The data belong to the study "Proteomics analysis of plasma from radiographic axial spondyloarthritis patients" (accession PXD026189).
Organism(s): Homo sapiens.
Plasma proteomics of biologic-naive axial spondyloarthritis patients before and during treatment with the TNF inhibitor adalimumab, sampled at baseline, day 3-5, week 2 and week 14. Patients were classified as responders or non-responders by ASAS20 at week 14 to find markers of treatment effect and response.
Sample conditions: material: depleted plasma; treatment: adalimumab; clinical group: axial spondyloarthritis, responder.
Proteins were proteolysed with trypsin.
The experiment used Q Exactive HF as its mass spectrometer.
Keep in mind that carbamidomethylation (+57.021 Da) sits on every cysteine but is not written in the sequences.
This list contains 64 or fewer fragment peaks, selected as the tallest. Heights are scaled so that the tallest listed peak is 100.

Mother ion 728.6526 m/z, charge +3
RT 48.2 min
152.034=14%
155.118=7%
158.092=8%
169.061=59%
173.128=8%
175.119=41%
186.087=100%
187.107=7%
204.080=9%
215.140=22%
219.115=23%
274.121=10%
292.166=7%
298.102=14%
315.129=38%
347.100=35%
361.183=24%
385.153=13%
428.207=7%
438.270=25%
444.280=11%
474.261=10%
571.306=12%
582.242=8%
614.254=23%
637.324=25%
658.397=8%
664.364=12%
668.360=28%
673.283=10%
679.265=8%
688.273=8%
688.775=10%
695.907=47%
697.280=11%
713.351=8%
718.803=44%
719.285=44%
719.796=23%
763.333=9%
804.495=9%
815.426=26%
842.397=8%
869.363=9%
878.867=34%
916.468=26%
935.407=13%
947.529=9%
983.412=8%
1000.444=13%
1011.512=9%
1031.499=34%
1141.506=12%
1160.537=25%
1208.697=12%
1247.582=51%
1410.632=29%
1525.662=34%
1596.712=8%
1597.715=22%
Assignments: y3 at 438.27, y5 at 668.36, y6 at 815.43, y7 at 916.47, y8 at 1031.50, y9 at 1160.54, y10 at 1247.58, y11 at 1410.63, y12 at 1525.66, y12^2+ at 763.33, y13 at 1596.71, y14^2+ at 878.87, y15^2+ at 935.41, b2 at 186.09, b3 at 315.13, b4 at 428.21, b2-17 at 169.06, b3-17 at 298.10, a2 at 158.09, int. LC at 274.12, int. YK at 292.17, int. CAD at 347.10
Possible sequences:
#1 GQELCADYSEN[+0.9840]TFTEYKK (99%)
Modified residues: deamidation on N11 | Chemical formula: C94H138N22O36S | Error: -0.2 ppm | Matched intensity: 51% | Bond coverage: 13 of 17